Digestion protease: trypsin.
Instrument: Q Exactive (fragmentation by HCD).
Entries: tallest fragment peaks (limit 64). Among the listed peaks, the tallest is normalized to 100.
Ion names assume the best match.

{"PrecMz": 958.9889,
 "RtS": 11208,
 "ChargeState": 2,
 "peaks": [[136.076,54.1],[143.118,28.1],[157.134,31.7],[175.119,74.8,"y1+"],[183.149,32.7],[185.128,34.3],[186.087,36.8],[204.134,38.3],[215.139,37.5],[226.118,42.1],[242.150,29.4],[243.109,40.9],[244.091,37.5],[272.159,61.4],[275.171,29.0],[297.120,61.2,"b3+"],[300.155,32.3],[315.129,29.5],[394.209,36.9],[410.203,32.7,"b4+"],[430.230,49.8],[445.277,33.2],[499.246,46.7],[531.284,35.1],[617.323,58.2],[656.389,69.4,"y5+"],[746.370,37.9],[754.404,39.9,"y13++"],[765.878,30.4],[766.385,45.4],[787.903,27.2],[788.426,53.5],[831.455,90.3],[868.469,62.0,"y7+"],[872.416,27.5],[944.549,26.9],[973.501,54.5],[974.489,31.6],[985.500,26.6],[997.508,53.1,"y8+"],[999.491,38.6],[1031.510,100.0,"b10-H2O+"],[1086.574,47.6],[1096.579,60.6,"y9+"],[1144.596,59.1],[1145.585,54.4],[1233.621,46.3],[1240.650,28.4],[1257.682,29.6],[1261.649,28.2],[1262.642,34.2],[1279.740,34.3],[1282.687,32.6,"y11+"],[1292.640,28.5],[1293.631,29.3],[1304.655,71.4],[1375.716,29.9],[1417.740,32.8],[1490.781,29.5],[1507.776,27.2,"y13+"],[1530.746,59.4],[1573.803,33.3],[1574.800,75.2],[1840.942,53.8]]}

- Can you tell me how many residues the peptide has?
  It contains 17 residues.

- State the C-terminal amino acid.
  Arginine, i.e. R.

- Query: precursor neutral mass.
  The neutral mass is 1915.963 Da, from (m/z − 1.00728) × 2.

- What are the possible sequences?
    [Gln->pyro-Glu]-QGQLPQSVVEPDPVWVR [fairly high]

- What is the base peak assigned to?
  The peak at m/z 1031.510 is the ion b10-H2O+, which here means the first 10 residues (QGQLPQSVVE), charge 1+ after loss of water.

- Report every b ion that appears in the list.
  b3 and b4.

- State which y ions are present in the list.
  y1, y5, y7, y8, y9, y11 and y13.

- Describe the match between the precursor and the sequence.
  Compared with the calculated m/z (958.9969), the error amounts to -8.3 ppm.